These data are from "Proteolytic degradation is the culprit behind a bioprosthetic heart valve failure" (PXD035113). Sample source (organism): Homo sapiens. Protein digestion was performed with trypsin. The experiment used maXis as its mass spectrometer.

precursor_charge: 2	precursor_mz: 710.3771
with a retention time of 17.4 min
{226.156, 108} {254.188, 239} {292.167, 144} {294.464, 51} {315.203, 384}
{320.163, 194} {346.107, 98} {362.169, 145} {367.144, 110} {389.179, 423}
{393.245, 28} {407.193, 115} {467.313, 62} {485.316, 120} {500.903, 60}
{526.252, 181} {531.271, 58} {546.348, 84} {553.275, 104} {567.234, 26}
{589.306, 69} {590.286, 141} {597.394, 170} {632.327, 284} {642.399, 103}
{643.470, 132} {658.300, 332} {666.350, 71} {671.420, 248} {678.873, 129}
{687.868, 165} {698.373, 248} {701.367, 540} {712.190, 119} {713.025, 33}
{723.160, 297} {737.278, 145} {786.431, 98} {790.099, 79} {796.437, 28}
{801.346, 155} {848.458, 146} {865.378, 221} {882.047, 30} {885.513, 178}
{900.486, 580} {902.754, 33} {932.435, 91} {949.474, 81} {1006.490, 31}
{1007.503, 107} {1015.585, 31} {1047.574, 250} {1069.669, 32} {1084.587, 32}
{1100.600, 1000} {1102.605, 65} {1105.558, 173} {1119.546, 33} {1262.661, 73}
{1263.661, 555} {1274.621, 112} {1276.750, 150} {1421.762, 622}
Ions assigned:
mz,ion
226.156,internal-KP
292.167,a2
315.203,y3
320.163,b2
389.179,b3-H2O
407.193,b3
553.275,b9^2+
632.327,y11^2+
671.420,y6
701.367,precursor-H2O^2+
786.431,y7
900.486,y8
1100.600,y10
1105.558,b9
1263.661,y11
Matches:
1. [Carbamidomethyl]-VYSLNDDLKPAK, probability 65%